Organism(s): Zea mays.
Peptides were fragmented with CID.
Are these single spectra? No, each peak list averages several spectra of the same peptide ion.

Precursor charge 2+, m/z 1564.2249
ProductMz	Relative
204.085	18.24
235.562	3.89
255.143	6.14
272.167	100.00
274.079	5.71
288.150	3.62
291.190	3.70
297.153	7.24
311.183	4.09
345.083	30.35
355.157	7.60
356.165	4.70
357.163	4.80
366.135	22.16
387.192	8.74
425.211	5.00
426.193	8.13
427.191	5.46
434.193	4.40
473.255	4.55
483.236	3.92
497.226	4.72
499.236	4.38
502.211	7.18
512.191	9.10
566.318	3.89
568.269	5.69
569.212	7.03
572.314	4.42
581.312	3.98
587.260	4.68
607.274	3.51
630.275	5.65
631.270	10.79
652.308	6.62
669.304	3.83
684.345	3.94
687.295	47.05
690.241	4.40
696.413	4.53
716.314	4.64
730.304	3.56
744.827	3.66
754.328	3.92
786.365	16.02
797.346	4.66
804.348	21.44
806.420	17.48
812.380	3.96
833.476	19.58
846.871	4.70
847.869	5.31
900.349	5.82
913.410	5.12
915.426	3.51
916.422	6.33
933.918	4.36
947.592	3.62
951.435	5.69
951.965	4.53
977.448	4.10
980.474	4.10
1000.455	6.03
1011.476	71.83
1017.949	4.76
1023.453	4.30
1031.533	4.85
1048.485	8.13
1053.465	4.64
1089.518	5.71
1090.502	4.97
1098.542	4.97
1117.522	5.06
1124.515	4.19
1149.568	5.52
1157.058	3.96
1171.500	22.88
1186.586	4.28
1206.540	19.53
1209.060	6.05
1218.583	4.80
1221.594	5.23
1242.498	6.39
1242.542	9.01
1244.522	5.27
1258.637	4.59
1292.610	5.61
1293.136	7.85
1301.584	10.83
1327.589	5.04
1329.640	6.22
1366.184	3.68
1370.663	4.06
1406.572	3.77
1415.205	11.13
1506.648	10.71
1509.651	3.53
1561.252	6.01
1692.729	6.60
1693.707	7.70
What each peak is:
y(2)-NH3 255.143
y(2) 272.167
internal-PEGA 355.157
y(3) 387.192
internal-PEGAA 426.193
internal-PEGAAA 497.226
y(4) 502.211
y(6) 630.275
y(7)-H2O 669.304
y(7) 687.295
y(8) 786.365
y(16)++ 846.871
b(10) 951.435
y(11) 1011.476
y(20)++ 1017.949
y(21)++ 1053.465
y(23)++ 1124.515
y(12) 1171.500
y(13) 1242.542
y(26)-NH3++ 1244.522
y(27)-H2O++ 1292.610
y(27)++ 1301.584
y(15) 1506.648
y(16) 1692.729
y(16) 13C 1693.707
Top hit: PIEGEPEGAAAATAGLWTYAC[Carbamidomethyl]PGAVGGADDPR
ID confidence: 99%
Not ruled out: nothing close
Modifications: carbamidomethylation on C21
Formula: C135H203N37O47S
Calculated monoisotopic mass: 3126.4353 Da
Share of listed intensity explained: 44%
Bonds covered: 16 of 31
Order not fixed by the main ion series: P1-E5, P6-A9, T13-L16, T18-Y19, P22-A24, G27-A28, P31-R32